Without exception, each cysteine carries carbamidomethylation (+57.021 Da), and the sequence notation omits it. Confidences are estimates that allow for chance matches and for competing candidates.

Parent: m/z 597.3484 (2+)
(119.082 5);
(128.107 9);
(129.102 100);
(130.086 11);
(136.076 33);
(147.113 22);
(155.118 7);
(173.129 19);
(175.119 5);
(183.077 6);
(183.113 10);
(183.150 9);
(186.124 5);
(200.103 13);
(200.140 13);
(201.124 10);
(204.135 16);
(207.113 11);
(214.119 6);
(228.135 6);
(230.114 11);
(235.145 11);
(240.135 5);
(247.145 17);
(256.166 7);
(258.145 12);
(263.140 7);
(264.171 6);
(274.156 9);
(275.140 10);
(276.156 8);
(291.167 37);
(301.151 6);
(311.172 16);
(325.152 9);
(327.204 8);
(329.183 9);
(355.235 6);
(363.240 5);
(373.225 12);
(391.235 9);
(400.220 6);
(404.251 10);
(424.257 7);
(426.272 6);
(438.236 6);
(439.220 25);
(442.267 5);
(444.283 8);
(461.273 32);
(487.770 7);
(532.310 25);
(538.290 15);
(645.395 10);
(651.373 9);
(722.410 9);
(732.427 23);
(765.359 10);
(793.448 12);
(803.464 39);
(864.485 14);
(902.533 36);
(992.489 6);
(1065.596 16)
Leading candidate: KYVASLAGLSGK (confident)
Chemical formula: C54H92N14O16
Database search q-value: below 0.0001
Organism: Fusobacterium nucleatum
Observed mass: 1192.682 Da
What each peak is: {"y1": 147.113, "y2": 204.135, "y3": 291.167, "y4": 404.251, "y5": 461.273, "y6": 532.310, "y7": 645.395, "y8": 732.427, "y9": 803.464, "y10": 902.533, "y11": 1065.596, "b3": 391.235, "y1-H2O": 129.102, "y1-NH3": 130.086, "y2-H2O": 186.124, "y6-NH3 2+": 258.145, "b2-H2O": 274.156, "b2-NH3": 275.140, "b3-H2O": 373.225, "a2": 264.171, "a3": 363.240, "YV-CO internal": 235.145, "YV internal": 263.140, "LAGL internal": 355.235, "imm Y": 136.076}
Likely co-fragmented peptide: VTQAAALVYEK, charge 2, m/z 596.83; its peaks: b2 201.124, y2 276.156, b3 329.183, b4 400.220, y3 439.220, y4 538.290, y5 651.373, y6 722.410, y7 793.448, y8 864.485

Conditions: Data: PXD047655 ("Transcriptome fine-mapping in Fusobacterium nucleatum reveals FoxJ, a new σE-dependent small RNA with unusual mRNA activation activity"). Biological source: Fusobacterium nucleatum subsp. nucleatum ATCC 23726. Conditions of this sample: strain: ATCC 23726; material: cells; genome: NZ_CP028109.1. Protease: trypsin. Recorded with HCD fragmentation (instrument: Orbitrap Fusion).